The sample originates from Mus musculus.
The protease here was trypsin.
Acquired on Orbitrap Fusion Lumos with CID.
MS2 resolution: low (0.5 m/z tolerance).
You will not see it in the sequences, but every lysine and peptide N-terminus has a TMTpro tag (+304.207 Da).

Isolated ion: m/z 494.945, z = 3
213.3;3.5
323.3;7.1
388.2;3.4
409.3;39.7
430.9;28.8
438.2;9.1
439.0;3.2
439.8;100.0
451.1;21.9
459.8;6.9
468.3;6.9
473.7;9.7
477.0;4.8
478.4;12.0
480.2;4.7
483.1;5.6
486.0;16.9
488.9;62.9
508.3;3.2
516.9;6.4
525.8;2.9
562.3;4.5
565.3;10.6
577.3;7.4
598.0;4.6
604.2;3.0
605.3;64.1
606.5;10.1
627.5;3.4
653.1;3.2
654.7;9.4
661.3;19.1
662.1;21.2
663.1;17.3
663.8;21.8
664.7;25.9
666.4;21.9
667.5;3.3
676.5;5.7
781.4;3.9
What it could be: {"YHPDTNK": "99%"}
Mods: only the fixed ones; Monoisotopic mass: 1481.8124 Da; Share of listed intensity explained: 60%; Bonds covered: 6 of 6; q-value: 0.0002; Protein: DnaJ homolog subfamily A member 3, mitochondrial (Dnaja3, Q99M87); Residues whose order the peaks leave open: none
Fragment matches:
y(2)+	565.3
y(3)+	666.4
y(4)+	781.4
y(5)++	439.8
b(1)+	468.3
b(2)+	605.3
b(4)++	409.3
b(5)++	459.8
b(6)++	516.9
y(5)-H2O++	430.9
a(2)+	577.3
p-H2O+++	488.9
b(2)+ 13C	606.5
y(3)+ 13C	667.5